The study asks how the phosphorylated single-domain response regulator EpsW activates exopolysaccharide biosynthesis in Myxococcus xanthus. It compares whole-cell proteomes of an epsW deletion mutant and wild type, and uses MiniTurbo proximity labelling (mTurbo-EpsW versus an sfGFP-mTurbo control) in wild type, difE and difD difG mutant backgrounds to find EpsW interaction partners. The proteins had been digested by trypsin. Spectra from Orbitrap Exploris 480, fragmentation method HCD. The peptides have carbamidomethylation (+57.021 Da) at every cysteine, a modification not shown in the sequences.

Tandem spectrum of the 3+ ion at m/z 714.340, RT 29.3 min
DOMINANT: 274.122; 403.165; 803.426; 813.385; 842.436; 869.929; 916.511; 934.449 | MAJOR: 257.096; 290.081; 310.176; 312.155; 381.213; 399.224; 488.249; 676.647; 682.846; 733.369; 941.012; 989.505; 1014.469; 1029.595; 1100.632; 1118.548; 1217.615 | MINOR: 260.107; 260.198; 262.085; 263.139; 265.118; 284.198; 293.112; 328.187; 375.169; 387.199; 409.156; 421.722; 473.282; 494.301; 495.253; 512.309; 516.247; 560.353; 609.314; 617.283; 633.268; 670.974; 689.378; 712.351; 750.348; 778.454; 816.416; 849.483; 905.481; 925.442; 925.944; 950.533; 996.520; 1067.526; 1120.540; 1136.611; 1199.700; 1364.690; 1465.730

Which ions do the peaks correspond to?
- y3, 387.199
- y4, 488.249
- y5, 617.283
- y7, 842.436
- y7++, 421.722
- y8, 989.505
- y8++, 495.253
- y9, 1118.548
- y10, 1217.615
- y10++, 609.314
- y11, 1364.690
- y11++, 682.846
- y12, 1465.730
- y12++, 733.369
- y13++, 813.385
- y14++, 869.929
- y15++, 934.449
- y16++, 1014.469
- y16+++, 676.647
- b2, 274.122
- b3, 403.165
- b4, 516.247
- y15-H2O++, 925.442
- y15-NH3++, 925.944
- a3, 375.169
- internal CT, 262.085
- internal CE, 290.081
- internal CTF, 409.156

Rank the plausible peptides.
LCELCTFVEFPKETPDR [secure]
Probable second peptide in the scan: EVVALLNEGGSVLK [z=2] - y2 260.198, b3 328.187, b4 399.224, b5 512.309, y8 803.426, y9 916.511, y10 1029.595, y11 1100.632, y12 1199.700